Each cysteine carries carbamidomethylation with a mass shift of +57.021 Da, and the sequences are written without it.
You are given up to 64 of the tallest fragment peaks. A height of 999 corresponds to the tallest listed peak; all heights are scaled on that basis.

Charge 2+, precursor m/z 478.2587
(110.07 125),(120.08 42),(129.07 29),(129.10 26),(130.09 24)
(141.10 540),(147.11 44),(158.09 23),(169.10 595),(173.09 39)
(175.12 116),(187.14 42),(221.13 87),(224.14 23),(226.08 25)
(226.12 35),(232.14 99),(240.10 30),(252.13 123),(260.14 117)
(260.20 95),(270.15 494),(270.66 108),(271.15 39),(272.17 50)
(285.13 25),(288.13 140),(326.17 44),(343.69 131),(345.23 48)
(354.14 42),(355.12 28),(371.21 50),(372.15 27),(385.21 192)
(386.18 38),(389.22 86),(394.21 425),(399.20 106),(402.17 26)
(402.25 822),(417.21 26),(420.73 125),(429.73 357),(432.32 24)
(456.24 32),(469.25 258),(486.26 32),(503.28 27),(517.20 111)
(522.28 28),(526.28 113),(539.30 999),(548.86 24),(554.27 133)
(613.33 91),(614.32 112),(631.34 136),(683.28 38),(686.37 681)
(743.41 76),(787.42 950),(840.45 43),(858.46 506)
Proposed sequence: PATFHGLGR [very high]
Mods: none | Chemical formula: C43H66N14O11 | Calculated monoisotopic mass: 954.5035 Da | Error: -0.7 ppm | Matched intensity: 77% | Measured neutral mass: 954.503 Da | Order taken from the database: none
What each peak is: y1 (175.12), y2 (232.14), y3 (345.23), y4 (402.25), y5 (539.30), y6 (686.37), y6++ (343.69), y7 (787.42), y7++ (394.21), y8 (858.46), y8++ (429.73), b2 (169.10), b4 (417.21), b5 (554.27), y1-NH3 (158.09), y7-H2O++ (385.21), y8-H2O (840.45), y8-H2O++ (420.73), b3-H2O (252.13), b4-H2O (399.20), a2 (141.10), a4 (389.22), a5 (526.28), parent-H2O++ (469.25), int(AT) (173.09), int(FH) (285.13), int(TFH) (386.18), imm H (110.07), imm F (120.08)

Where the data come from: The biological source of the sample is Homo sapiens. For these spectra the fragmentation method was HCD.